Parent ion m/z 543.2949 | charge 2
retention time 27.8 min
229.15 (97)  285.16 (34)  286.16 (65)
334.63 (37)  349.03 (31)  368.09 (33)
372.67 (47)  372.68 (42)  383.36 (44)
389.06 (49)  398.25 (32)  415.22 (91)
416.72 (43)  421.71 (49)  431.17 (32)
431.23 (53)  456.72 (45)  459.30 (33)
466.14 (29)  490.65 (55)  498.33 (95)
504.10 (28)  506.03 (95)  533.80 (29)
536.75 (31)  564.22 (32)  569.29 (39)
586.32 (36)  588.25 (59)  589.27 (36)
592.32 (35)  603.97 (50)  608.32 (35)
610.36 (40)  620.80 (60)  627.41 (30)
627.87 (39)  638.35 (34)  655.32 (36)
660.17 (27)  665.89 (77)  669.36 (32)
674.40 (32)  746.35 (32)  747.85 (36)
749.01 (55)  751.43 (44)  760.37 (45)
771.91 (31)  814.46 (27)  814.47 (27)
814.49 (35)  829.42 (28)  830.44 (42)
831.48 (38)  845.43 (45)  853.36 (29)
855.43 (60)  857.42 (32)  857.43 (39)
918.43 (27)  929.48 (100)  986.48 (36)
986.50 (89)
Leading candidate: VGDGMQRLPL
Confidence in the match: 0.99
Modified residues: none
Molecular formula: C46H80N14O14S
Precursor error: +4.9 ppm
Bond coverage: 6 of 9
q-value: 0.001
Protein match: Inter alpha-trypsin inhibitor, heavy chain 4 (Itih4, A6X935)
Residues: 611-620
Organism: Mus musculus
Precursor neutral mass: 1084.575 Da
Matched peaks:
229.15 (97)[y2]  285.16 (34)[none]  286.16 (65)[none]
334.63 (37)[none]  349.03 (31)[none]  368.09 (33)[none]
372.67 (47)[b7(2+)]  372.68 (42)[none]  383.36 (44)[none]
389.06 (49)[none]  398.25 (32)[none]  415.22 (91)[none]
416.72 (43)[none]  421.71 (49)[none]  431.17 (32)[none]
431.23 (53)[none]  456.72 (45)[y8-NH3(2+)]  459.30 (33)[none]
466.14 (29)[none]  490.65 (55)[none]  498.33 (95)[y4]
504.10 (28)[none]  506.03 (95)[none]  533.80 (29)[none]
536.75 (31)[none]  564.22 (32)[none]  569.29 (39)[none]
586.32 (36)[none]  588.25 (59)[b6]  589.27 (36)[none]
592.32 (35)[none]  603.97 (50)[none]  608.32 (35)[none]
610.36 (40)[none]  620.80 (60)[none]  627.41 (30)[none]
627.87 (39)[none]  638.35 (34)[none]  655.32 (36)[none]
660.17 (27)[none]  665.89 (77)[none]  669.36 (32)[none]
674.40 (32)[none]  746.35 (32)[none]  747.85 (36)[none]
749.01 (55)[none]  751.43 (44)[none]  760.37 (45)[none]
771.91 (31)[none]  814.46 (27)[y7]  814.47 (27)[none]
814.49 (35)[none]  829.42 (28)[none]  830.44 (42)[none]
831.48 (38)[none]  845.43 (45)[none]  853.36 (29)[none]
855.43 (60)[none]  857.42 (32)[none]  857.43 (39)[b8]
918.43 (27)[none]  929.48 (100)[y8]  986.48 (36)[none]
986.50 (89)[y9]

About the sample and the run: Sample: Mus musculus. Recorded for this sample: material: plasma; extract: endogenous peptide extract. Take into account that no protease digestion was applied to these peptides. What were the spectra measured on? timsTOF HT.